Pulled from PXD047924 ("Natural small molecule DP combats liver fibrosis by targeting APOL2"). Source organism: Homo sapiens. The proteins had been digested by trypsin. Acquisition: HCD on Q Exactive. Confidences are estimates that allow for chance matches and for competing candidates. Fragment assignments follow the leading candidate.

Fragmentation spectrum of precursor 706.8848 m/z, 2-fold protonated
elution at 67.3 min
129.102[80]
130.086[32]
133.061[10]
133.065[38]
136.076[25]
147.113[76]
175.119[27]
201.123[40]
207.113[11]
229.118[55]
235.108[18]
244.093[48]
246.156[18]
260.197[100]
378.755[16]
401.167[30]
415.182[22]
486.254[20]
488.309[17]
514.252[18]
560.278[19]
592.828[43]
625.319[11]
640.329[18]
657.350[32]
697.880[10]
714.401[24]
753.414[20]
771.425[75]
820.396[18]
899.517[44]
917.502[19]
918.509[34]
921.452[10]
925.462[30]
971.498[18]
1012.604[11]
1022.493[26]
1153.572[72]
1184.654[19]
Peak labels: 147.113 is y1+ +K, 260.197 is y2+ +I, 488.309 is y4+ +ID, 714.401 is y6+ +PE, 771.425 is y7+ +G, 899.517 is y8+ +K, 1012.604 is y9+ +L, 1184.654 is y11+ +GD, 592.828 is y11++, 657.350 is y12++ +E, 229.118 is b2+ +VE, 401.167 is b4+ +GD, 514.252 is b5+ +L, 925.462 is b9+, 1153.572 is b11+ +ID, 129.102 is y1-H2O+, 130.086 is y1-NH3+, 753.414 is y7-H2O+, 625.319 is b6-NH3+, 201.123 is a2+, 486.254 is a5+, 697.880 is parent-H2O++, 415.182 is int. EGDL
ID: VEGDLKGPEIDIK
P(correct): 0.99
Alternative assignments: n/a
Modifications: none | Precursor error: -0.6 ppm | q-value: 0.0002 | Source protein: Neuroblast differentiation-associated protein AHNAK (AHNAK, Q09666) | Protein positions: 4410-4422 | Organism: Homo sapiens